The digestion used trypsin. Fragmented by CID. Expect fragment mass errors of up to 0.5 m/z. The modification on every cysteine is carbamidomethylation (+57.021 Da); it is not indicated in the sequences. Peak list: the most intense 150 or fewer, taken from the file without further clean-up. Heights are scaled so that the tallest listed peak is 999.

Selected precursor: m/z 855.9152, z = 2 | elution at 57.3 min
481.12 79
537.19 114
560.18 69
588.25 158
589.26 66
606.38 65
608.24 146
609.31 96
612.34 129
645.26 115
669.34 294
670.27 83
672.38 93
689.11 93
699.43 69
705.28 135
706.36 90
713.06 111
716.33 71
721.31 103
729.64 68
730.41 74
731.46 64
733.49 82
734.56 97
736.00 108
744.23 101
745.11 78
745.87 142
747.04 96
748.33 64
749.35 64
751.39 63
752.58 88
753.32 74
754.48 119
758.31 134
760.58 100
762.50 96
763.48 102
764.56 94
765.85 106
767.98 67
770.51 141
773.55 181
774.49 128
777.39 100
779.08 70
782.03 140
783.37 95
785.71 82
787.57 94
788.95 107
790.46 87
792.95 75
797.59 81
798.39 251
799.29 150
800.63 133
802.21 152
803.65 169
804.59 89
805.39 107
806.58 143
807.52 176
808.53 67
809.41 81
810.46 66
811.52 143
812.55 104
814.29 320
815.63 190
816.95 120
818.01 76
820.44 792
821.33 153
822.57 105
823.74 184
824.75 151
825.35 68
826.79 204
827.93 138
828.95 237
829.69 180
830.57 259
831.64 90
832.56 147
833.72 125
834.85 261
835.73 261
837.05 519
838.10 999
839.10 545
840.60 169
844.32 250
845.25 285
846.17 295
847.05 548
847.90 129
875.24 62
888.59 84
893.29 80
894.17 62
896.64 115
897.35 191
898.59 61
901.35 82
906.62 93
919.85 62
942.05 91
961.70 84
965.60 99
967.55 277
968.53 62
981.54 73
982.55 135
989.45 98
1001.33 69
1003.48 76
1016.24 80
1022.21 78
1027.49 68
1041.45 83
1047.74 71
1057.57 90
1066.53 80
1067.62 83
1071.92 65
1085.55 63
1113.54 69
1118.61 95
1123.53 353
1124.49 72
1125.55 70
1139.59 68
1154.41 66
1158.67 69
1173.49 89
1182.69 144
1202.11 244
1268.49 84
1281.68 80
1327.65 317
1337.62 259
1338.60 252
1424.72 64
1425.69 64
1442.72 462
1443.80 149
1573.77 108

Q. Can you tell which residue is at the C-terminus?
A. Residue: arginine (R).

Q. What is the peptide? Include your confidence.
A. HMDGFGVNTYTLISR
Est. probability: 0.99
Close rivals: none close

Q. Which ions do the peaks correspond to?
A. parent-18^2 = 847.05, y13 = 1442.72, y10 = 1123.53, y12 = 1327.65, y8 = 967.55, b5 = 588.25, y13 13C = 1443.80, b6 = 645.26, y14 = 1573.77, b7 = 744.23, y14^2 = 787.57, y6 = 752.58, y9 = 1066.53, y10 13C = 1124.49, a5 = 560.18, y13-17 = 1425.69, y13-18 = 1424.72, y8 13C = 968.53